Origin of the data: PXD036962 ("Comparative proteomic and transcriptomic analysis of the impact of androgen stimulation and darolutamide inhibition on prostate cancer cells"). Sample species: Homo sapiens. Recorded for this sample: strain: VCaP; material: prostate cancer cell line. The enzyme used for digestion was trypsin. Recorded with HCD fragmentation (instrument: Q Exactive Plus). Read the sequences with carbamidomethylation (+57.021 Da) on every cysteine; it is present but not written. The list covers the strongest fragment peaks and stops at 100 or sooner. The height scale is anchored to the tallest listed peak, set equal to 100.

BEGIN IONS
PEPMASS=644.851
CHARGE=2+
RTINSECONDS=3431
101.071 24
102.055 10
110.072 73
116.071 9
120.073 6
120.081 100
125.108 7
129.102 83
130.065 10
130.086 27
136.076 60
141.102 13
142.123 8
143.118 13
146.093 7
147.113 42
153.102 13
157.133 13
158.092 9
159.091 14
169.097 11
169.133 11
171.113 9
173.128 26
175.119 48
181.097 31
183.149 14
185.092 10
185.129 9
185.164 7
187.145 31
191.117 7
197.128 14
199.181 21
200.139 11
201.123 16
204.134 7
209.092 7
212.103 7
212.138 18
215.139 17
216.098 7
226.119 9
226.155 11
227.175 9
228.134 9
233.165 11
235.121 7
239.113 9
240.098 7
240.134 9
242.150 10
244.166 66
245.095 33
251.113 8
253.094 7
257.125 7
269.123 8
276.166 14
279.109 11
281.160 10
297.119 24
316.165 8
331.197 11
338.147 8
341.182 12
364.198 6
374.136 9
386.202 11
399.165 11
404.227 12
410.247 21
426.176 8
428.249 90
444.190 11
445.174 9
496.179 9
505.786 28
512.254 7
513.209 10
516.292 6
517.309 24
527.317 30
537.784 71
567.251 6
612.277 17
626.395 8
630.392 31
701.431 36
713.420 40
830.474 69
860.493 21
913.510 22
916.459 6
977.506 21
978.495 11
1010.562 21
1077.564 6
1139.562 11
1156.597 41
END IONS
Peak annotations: 175.119 -> y1+, 276.166 -> y2+, 404.227 -> y3+, 517.309 -> y4+, 630.392 -> y5+, 701.431 -> y6+, 830.474 -> y7+, 977.506 -> y8+, 537.784 -> y9++, 215.139 -> b2+, 158.092 -> y1-NH3+, 913.510 -> y8-CH4SO+, 1010.562 -> y9-CH4SO+, 505.786 -> y9-CH4SO++, 197.128 -> b2-H2O+, 187.145 -> a2+, 374.136 -> int. PM[+15.9949]E, 445.174 -> int. PM[+15.9949]EA, 101.071 -> imm. Q, 102.055 -> imm. E
Top candidate: LTPM[+15.9949]EALLQTR, probability 0.99
Theoretical neutral mass: 1287.6857 Da; Explained intensity: 27%; Species: Homo sapiens; Precursor neutral mass: 1287.687 Da